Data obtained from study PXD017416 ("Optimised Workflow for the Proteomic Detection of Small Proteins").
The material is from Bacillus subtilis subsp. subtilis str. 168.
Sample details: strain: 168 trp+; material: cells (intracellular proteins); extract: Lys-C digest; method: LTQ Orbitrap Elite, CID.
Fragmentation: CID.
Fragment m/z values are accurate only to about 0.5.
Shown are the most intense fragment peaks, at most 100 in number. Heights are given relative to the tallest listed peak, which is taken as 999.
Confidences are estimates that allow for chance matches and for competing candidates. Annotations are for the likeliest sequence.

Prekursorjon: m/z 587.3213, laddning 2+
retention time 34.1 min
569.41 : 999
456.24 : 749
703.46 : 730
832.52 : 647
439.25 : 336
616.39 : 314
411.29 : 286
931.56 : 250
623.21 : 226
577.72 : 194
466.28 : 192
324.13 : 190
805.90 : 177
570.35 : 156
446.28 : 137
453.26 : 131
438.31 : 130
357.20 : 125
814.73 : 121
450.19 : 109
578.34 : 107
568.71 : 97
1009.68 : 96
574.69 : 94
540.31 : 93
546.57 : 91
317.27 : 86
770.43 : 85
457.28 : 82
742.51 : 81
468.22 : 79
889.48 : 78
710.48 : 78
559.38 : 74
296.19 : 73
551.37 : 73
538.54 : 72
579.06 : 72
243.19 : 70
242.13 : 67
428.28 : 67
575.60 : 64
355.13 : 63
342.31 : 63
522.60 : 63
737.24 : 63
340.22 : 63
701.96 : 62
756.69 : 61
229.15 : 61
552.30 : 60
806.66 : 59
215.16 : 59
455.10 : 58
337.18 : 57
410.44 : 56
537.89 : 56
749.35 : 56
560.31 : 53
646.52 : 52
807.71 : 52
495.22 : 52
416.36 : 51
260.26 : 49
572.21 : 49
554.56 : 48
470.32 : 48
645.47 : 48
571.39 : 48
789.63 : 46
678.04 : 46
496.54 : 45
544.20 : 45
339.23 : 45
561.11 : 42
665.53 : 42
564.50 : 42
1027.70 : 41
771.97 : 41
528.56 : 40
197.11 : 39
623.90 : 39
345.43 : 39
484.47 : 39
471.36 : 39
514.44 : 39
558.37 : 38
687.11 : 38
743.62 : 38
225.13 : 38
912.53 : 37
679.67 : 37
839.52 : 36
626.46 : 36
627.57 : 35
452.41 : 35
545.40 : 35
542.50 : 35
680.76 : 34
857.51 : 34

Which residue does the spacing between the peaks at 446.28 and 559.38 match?
gap=113.10; residue=leucine or isoleucine (L/I); residue mass=113.08

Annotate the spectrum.
y2 (260.26) | y3 (317.27) | y4 (446.28) | y5 (559.38) | y6 (616.39) | y7 (703.46) | y8 (832.52) | y9 (931.56) | y9(2+) (466.28) | b3 (342.31) | b5 (558.37) | b8 (857.51) | y4-H2O (428.28) | b2-H2O (225.13) | b3-H2O (324.13) | b4-H2O (453.26) | b5-H2O (540.31) | b7-H2O (710.48) | b8-H2O (839.52) | a2 (215.16) | prec-H2O(2+) (578.34)

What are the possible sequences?
1. ELVESGIEGLK - very high